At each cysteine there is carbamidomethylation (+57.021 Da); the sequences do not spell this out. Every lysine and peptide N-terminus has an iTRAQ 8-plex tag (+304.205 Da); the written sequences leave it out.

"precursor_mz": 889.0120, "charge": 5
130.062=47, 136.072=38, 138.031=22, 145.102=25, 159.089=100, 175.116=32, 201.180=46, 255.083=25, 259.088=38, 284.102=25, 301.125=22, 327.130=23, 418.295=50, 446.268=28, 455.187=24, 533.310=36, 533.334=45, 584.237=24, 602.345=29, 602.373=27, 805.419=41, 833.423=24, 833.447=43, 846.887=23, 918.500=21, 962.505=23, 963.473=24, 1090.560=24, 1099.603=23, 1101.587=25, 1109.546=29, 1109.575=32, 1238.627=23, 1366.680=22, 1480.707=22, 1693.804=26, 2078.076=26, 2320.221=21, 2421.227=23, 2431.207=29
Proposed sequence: LNAQRPDNRIESEGGYIETWN[+0.9840]PNN[+0.9840]QEFECAGVALSR 25% / LNAQRPDNRIESEGGYIETWNPNN[+0.9840]QEFECAGVALSR as its M+1 isotope 15% / LNAQRPDNRIESEGGYIETWNPN[+0.9840]N[+0.9840]QEFECAGVALSR 15% / LNAQRPDNRIESEGGYIETWN[+0.9840]PN[+0.9840]NQEFECAGVALSR 10% / other 35%
Identified fragments (top candidate): 136.072: imm. Y, 159.089: imm. W, 175.116: y1, 327.130: internal PDN, 418.295: b1, 446.268: y4, 455.187: internal PNN[+0.9840]Q, 602.373: y6, 833.423: y8, 846.887: y15(2+), 962.505: b15-H2O(2+), 1099.603: b7, 1109.546: y10, 1109.575: b17(2+), 1366.680: b21-NH3(2+), 1480.707: b23(2+), 2431.207: b19-NH3

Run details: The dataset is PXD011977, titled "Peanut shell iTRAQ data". The sample was taken from Arachis hypogaea. Sample details: run type: fraction series; material: shell; extract: high-pH reversed-phase peptide fraction; itraq channels: mixed treatment conditions. Digestion was done with trypsin. The spectra were recorded on TripleTOF 5600.